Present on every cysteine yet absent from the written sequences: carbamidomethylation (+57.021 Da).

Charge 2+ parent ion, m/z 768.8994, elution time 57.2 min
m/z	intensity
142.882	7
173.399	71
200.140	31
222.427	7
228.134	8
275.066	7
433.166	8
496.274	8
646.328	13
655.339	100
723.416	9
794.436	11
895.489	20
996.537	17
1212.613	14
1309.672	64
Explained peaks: nothing assigned
Likeliest peptide: not identified
Precursor neutral mass: 1535.784 Da

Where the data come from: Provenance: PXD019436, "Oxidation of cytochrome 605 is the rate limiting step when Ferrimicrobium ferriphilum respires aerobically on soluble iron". Sample source (organism): Ferrimicrobium acidiphilum DSM 19497. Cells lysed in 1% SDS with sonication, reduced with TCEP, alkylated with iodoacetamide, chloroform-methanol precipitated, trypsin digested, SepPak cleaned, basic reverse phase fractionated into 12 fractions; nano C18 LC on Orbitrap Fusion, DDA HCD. Experimental condition: run type: fraction series; strain: DSM 19497; material: cells; fraction: basic reverse phase fraction 07. Proteolysis was carried out with trypsin. Fragmentation: HCD; instrument: Orbitrap Fusion.